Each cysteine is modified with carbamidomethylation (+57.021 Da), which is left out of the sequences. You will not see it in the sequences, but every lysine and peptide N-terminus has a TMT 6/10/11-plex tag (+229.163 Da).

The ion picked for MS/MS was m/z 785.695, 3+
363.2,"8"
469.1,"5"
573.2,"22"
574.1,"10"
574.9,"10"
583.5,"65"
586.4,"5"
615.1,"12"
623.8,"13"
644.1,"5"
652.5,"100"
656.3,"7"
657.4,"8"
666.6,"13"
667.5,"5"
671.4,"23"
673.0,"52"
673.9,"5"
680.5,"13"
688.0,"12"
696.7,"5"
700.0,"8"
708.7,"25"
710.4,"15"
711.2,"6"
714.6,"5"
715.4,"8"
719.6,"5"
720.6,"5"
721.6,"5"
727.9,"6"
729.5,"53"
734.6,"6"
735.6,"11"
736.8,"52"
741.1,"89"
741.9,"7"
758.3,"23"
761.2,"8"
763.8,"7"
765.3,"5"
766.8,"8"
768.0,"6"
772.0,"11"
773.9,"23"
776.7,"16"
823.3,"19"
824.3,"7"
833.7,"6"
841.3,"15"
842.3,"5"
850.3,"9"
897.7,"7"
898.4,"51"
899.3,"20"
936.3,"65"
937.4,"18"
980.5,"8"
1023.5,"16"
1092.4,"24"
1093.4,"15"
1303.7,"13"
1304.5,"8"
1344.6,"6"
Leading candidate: SIYDDISS(ph)PGLGST(ph)PLTSR (prob. 55%); else SIYDDISS(ph)PGLGS(ph)TPLTSR (prob. 40%)
The doubt is over which residue is modified.
Source protein: Nucleoporin NUP35 (NUP35, Q8NFH5)
Residues: 93-111
Neutral mass: 2354.063 Da
Identified fragments (best match):
* 363.2 = y3
* 573.2 = y5
* 574.1 = y5 iso1
* 583.5 = y11^2
* 623.8 = b10-H3PO4^2
* 656.3 = y6-H3PO4
* 666.6 = y12^2
* 673.0 = b10^2
* 680.5 = b11-H3PO4^2
* 710.4 = y13^2
* 729.5 = b11^2
* 766.8 = y14^2
* 823.3 = b5
* 841.3 = y7
* 842.3 = y7 iso1
* 898.4 = y8
* 899.3 = y8 iso1
* 936.3 = b6
* 937.4 = b6 iso1
* 1023.5 = b7
* 1092.4 = b8-H3PO4
* 1093.4 = b8-H3PO4 iso1
* 1344.6 = b10

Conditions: Sample source (organism): Homo sapiens. Experimental condition: strain: HEK293T; material: cells; extract: phosphopeptide enrichment (Fe-NTA); fraction: 4. The peptides come from proteins digested with trypsin. MS/MS on Orbitrap Fusion Lumos, fragmentation by CID. Fragment tolerance: 0.5 m/z.